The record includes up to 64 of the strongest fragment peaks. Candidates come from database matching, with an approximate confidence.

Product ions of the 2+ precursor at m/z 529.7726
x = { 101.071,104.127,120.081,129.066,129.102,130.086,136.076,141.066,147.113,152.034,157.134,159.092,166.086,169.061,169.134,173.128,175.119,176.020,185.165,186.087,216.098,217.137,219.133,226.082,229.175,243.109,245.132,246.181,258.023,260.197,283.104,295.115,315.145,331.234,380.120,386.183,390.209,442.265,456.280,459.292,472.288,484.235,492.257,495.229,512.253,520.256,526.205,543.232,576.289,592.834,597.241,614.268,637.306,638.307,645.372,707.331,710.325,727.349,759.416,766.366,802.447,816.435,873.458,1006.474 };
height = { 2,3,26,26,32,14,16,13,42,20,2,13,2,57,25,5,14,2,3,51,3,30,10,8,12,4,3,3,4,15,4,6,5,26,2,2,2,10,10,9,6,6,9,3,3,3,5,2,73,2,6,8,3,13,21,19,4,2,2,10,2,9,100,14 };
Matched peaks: 147.113 y1 +K; 260.197 y2 +L; 331.234 y3 +A; 459.292 y4 +Q; 645.372 y5 +W; 759.416 y6 +N; 816.435 y7 +G; 873.458 y8 +G; 186.087 b2 +GQ; 243.109 b3 +G; 129.102 y1-H2O; 130.086 y1-NH3; 442.265 y4-NH3; 169.061 b2-NH3; 226.082 b3-NH3; 283.104 b4-NH3; 315.145 internal-WQ; 386.183 internal-WQA; 101.071 imm(Q); 159.092 imm(W)
Top hit: GQGGNWQALK
Est. probability: 0.99
Modifications: none; Theoretical neutral mass: 1057.5305 Da; Precursor mass error: +0.1 ppm; Matched intensity: 50%; Backbone bonds with an ion: 8 of 9; Protein's organism: Mus musculus; Measured neutral mass: 1057.531 Da

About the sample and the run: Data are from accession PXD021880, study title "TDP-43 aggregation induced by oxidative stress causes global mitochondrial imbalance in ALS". Species sampled: Mus musculus. The digest was prepared with trypsin. Acquisition was done on Q Exactive HF. Where isotope peaks gave a fragment's charge, it was converted to its singly charged m/z.